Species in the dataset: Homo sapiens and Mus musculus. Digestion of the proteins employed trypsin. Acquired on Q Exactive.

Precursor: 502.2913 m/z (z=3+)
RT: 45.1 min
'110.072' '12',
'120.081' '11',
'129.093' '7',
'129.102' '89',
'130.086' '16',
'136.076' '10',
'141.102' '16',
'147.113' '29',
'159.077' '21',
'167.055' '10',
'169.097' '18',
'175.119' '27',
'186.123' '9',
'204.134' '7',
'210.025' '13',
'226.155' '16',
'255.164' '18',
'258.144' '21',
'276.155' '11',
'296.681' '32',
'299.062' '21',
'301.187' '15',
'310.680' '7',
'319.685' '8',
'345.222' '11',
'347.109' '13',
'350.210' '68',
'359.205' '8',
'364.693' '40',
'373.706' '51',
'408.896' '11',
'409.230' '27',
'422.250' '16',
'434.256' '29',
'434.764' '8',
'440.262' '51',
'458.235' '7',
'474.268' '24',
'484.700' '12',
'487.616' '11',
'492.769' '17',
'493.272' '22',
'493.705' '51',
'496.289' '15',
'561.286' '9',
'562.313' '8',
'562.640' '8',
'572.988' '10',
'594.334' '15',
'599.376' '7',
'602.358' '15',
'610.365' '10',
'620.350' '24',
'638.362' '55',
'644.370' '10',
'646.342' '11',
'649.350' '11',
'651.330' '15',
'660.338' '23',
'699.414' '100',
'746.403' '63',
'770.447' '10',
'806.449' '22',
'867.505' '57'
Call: RVPSPTPAPKEAVR (0.99)
Molecular formula: C66H113N21O19
Theoretical neutral mass: 1503.8522 Da
Mass error: -0.1 ppm
Bond coverage: 8 of 13
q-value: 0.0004
Neutral mass: 1503.852 Da
Interpreted peaks: 175.119: y(1), 345.222: y(3), 474.268: y(4), 602.358: y(5), 699.414: y(6), 350.210: y(6)++, 770.447: y(7), 867.505: y(8), 434.256: y(8)++, 440.262: b(4), 638.362: b(6), 319.685: b(6)++, 806.449: b(8), 422.250: b(4)-H2O, 620.350: b(6)-H2O, 310.680: b(6)-H2O++, 359.205: b(7)-H2O++, 610.365: a(6), 496.289: prec-H2O+++